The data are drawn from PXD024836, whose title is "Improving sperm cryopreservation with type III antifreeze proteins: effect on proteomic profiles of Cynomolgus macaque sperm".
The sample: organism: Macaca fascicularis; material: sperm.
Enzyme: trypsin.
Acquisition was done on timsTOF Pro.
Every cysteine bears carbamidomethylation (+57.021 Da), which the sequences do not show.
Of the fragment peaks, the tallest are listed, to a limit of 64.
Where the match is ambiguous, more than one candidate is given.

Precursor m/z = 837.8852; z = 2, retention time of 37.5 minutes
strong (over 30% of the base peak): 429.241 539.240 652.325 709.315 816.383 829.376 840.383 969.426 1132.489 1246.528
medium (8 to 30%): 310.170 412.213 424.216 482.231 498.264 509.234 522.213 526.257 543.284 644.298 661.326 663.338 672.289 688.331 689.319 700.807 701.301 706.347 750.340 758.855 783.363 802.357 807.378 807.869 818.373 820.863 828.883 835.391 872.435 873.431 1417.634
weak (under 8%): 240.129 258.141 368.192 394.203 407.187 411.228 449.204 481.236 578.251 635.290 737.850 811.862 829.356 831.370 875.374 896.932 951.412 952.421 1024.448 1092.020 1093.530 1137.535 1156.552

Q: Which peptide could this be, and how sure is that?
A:
  ASVK(+43.01)NYEGMIDNYK | 0.90

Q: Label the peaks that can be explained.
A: y7+ at 840.38 | y8+ at 969.43 | y4+ at 539.24 | y10+ at 1246.53 | y9+ at 1132.49 | y5+ at 652.33 | b4+ at 429.24 | y11++ at 709.32 | p-NH3++ at 829.38 | y12++ at 758.86 | b6-NH3+ at 689.32 | y3+ at 424.22 | b6+ at 706.35 | b5+ at 543.28 | p-H2O++ at 828.88 | y6+ at 783.36 | b5-NH3+ at 526.26 | b7+ at 835.39 | y2+ at 310.17 | y12-NH3++ at 750.34 | b6-H2O+ at 688.33 | y11-NH3++ at 700.81 | y11+ at 1417.63 | b4-NH3+ at 412.21 | y4-NH3+ at 522.21 | y13++ at 802.36 | b3-H2O+ at 240.13 | internal-K(+43.01)NYE at 578.25 | y5-NH3+ at 635.29 | b8-NH3+ at 875.37 | b4-H2O+ at 411.23 | y3-NH3+ at 407.19 | b3+ at 258.14 | y8-H2O+ at 951.41

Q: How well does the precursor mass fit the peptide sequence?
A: Theoretical m/z 837.8932; mass error -9.6 ppm.

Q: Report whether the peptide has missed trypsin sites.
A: No.

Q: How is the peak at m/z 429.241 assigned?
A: The peak at m/z 429.241 belongs to b4+, i.e. the first 4 residues (ASVK), charge 1+.

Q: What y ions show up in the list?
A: y2, y3, y4, y5, y6, y7, y8, y9, y10, y11, y12 and y13.